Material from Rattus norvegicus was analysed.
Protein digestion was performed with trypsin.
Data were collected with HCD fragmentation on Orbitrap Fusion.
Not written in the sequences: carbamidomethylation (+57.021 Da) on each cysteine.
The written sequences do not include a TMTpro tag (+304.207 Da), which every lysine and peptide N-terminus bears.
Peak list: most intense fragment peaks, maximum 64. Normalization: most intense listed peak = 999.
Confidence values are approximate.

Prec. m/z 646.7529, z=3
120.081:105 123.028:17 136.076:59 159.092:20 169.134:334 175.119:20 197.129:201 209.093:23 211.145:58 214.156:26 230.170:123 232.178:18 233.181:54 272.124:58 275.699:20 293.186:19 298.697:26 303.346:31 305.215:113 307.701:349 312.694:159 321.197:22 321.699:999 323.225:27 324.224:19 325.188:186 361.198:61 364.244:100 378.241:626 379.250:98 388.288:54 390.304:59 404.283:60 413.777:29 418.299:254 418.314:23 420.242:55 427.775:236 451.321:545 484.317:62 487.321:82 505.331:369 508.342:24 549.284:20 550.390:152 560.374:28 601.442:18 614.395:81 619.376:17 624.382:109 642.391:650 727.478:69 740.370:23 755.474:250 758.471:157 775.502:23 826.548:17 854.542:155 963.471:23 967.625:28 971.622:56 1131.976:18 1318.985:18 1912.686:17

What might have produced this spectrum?
ISHLVLPVQPVK [very strong]

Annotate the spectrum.
451.321,y1
550.390,y2
275.699,y2²⁺
324.224,y3²⁺
775.502,y4
971.622,y6
418.299,b1
505.331,b2
642.391,b3
321.699,b3²⁺
755.474,b4
378.241,b4²⁺
854.542,b5
427.775,b5²⁺
967.625,b6
484.317,b6²⁺
758.471,y4-NH3
487.321,b2-H2O
624.382,b3-H2O
312.694,b3-H2O²⁺
390.304,a1
614.395,a3
727.478,a4
826.548,a5
169.134,int(PV-CO)
197.129,int(PV)
211.145,int(LP)
325.188,int(PVQ)
305.215,cleaved tag

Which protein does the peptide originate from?
Torsin-1A-interacting protein 2 (Tor1aip2, Q6P752), residues 558 to 569.

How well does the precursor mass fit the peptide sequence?
Error in ppm: +2.4 (calculated m/z 646.7514).